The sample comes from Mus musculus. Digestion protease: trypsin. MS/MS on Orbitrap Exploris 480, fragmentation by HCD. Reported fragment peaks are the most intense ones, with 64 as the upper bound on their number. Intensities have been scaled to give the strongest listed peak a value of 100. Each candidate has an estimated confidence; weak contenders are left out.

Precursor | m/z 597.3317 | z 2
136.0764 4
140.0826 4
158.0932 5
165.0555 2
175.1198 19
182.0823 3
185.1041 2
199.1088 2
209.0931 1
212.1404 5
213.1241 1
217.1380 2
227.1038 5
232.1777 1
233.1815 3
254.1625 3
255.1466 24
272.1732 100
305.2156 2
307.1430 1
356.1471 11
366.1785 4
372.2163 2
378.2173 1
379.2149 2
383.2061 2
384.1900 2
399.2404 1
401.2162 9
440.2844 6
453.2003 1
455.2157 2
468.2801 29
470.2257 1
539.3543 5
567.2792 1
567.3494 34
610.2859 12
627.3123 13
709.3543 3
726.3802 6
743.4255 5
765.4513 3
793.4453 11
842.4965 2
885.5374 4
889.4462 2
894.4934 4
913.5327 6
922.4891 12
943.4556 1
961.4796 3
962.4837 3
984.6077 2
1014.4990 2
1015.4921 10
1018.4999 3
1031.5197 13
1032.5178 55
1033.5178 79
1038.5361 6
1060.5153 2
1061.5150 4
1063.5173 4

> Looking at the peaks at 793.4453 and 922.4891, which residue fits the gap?
The interval measures 129.0438 and matches glutamate (E), residue mass 129.0426.

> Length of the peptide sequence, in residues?
Length: 7 residues.

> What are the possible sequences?
(tmtpro)-YVPEEPR [near certain, 99%]

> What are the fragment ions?
136.08 -> imm. Y; 158.09 -> y1-NH3; 175.12 -> y1; 199.11 -> internal PE-CO; 209.09 -> internal PE-H2O; 227.10 -> internal PE; 254.16 -> y2-H2O; 255.15 -> y2-NH3; 272.17 -> y2; 305.22 -> intact tag; 356.15 -> internal PEE; 383.21 -> y3-H2O; 384.19 -> y3-NH3; 401.22 -> y3; 440.28 -> a1; 453.20 -> internal PEEP; 455.22 -> internal VPEE; 468.28 -> b1; 539.35 -> a2; 567.35 -> b2; 610.29 -> y5-NH3; 627.31 -> y5; 709.35 -> y6-NH3; 726.38 -> y6; 765.45 -> a4; 793.45 -> b4; 894.49 -> a5; 922.49 -> b5

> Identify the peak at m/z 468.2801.
Ion b1 is the peak at m/z 468.2801: the first residue (Y), charge 1+.